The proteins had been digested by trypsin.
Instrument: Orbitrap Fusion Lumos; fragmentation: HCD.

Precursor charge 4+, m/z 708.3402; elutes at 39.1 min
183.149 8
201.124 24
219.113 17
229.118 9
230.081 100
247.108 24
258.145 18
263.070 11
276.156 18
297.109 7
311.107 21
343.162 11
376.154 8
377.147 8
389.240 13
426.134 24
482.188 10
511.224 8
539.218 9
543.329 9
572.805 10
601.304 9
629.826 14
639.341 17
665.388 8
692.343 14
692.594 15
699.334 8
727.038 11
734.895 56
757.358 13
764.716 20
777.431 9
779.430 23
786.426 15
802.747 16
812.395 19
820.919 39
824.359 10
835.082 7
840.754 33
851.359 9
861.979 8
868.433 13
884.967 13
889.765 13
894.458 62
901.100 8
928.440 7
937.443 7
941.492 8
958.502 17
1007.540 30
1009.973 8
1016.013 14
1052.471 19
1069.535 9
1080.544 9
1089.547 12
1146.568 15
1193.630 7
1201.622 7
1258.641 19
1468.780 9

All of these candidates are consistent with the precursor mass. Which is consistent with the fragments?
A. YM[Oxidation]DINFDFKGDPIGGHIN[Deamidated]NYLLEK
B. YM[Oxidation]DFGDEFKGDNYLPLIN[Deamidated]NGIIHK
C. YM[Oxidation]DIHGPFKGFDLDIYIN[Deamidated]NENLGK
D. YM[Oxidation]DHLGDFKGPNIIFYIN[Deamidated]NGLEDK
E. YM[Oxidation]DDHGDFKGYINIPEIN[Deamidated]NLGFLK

A

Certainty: very likely, 95%
Interpreted peaks: 276.156 (y2+); 389.240 (y3+); 665.388 (y5+); 779.430 (y6+); 894.458 (y7+); 1007.540 (y8+); 572.805 (y9++); 1201.622 (y10+); 1258.641 (y11+); 629.826 (y11++); 1468.780 (y13+); 734.895 (y13++); 820.919 (y15++); 884.967 (y16++); 958.502 (y17++); 639.341 (y17+++); 1016.013 (y18++); 1089.547 (y19++); 1146.568 (y20++); 764.716 (y20+++); 840.754 (y22+++); 889.765 (y23+++); 311.107 (b2+); 426.134 (b3+); 539.218 (b4+); 258.145 (y2-H2O+); 1080.544 (y19-H2O++); 247.108 (b2-CH4SO+); 851.359 (b7-CH4SO+); 511.224 (a4+); 692.343 (parent-CH4SO++++); 201.124 (int DI-CO); 229.118 (int DI); 263.070 (int M[Oxidation]D); 343.162 (int DIN); 376.154 (int M[Oxidation]DI); 377.147 (int NFD); 692.594 (parent-CH4SO++++ 13C)